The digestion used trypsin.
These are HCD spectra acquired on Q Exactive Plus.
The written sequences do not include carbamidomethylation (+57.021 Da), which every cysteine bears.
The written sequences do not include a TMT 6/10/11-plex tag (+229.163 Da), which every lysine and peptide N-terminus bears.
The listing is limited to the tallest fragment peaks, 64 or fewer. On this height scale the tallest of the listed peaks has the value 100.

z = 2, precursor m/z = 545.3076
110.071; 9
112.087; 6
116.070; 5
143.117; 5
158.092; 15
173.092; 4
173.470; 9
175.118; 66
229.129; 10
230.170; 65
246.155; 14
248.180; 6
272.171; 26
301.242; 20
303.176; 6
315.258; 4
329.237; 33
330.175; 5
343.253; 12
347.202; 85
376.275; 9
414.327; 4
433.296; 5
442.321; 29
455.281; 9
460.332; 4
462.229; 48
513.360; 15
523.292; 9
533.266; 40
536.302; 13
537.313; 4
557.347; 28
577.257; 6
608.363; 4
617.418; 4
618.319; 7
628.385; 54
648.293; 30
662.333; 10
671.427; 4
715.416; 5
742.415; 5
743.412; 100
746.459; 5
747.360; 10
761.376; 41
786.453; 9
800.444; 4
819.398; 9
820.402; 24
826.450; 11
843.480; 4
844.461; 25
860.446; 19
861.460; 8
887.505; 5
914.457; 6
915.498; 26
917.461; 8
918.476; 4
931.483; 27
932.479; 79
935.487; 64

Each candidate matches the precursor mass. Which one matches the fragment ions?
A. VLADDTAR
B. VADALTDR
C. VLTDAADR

A, VLADDTAR. b and y ions matched to peaks: 14 for A, 4 for B and 6 for C.

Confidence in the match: 0.99
Fragment assignments: 175.118 [y1 +R], 246.155 [y2 +A], 347.202 [y3 +T], 462.229 [y4 +D], 577.257 [y5 +D], 648.293 [y6 +A], 761.376 [y7 +L], 329.237 [b1 +V], 442.321 [b2 +L], 513.360 [b3 +A], 628.385 [b4 +D], 743.412 [b5 +D], 844.461 [b6 +T], 915.498 [b7 +A], 158.092 [y1-NH3], 229.129 [y2-NH3], 330.175 [y3-NH3], 826.450 [b6-H2O], 301.242 [a1], 414.327 [a2], 715.416 [a5], 887.505 [a7], 536.302 [precursor-H2O++], 173.092 [internal-TA], 112.087 [imm R-NH3], 230.170 [intact tag]